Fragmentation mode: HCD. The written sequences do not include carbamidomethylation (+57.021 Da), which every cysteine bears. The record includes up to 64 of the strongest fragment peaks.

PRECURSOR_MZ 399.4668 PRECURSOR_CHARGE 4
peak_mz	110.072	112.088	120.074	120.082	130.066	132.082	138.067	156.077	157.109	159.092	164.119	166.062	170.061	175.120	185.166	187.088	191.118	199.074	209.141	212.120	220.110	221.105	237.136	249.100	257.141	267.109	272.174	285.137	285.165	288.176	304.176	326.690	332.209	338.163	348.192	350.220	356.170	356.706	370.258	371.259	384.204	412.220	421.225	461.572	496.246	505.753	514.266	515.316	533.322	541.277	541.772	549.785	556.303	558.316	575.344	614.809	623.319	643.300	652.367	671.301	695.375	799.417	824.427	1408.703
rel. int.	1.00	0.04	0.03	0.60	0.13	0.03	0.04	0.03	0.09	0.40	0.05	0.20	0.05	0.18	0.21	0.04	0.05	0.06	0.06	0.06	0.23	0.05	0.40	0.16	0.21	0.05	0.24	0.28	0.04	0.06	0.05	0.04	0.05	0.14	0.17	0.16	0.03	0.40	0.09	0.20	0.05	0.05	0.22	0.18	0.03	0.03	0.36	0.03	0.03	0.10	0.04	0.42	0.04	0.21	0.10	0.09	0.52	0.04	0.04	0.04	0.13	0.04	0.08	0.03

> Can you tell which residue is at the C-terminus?
It is arginine (R).

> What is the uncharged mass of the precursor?
The m/z less the proton mass (1.00728), all multiplied by 4, is 1593.838 Da.

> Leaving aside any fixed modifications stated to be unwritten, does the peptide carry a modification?
Nope.

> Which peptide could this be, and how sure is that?
LVHFAWEHFRPR
Confidence in the match: high
Not ruled out: none in contention

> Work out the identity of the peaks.
imm. H at 110.072 | imm. R-NH3 at 112.088 | imm. F at 120.082 | y1-H2O at 157.109 | imm. W at 159.092 | y1 at 175.120 | a2 at 185.166 | int(VH-CO) at 209.141 | int(VH) at 237.136 | int(EH-H2O) at 249.100 | int(HF-CO) at 257.141 | int(EH) at 267.109 | y2 at 272.174 | int(HF) at 285.137 | y4 2+ at 288.176 | int(FR) at 304.176 | b3-H2O at 332.209 | y5-NH3 2+ at 348.192 | b3 at 350.220 | int(HFA) at 356.170 | y5 2+ at 356.706 | int(VHF) at 384.204 | y6-H2O 2+ at 412.220 | y6 2+ at 421.225 | y10 3+ at 461.572 | y7-NH3 2+ at 505.753 | y7 2+ at 514.266 | y8-NH3 2+ at 541.277 | y8 2+ at 549.785 | y4-NH3 at 558.316 | y4 at 575.344 | y9-NH3 2+ at 614.809 | y9 2+ at 623.319 | y5-NH3 at 695.375 | y6-NH3 at 824.427

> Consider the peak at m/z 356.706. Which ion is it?
m/z 356.706 is labelled y5 2+, which refers to the last 5 residues (HFRPR), charge 2+.

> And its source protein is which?
Opioid growth factor receptor (OGFR, Q9NZT2), residues 270 to 281.

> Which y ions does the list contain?
y1, y2, y4, y5, y6, y7, y8, y9 and y10.

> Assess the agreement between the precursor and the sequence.
We calculate m/z 399.4652, so the error is +4.0 ppm.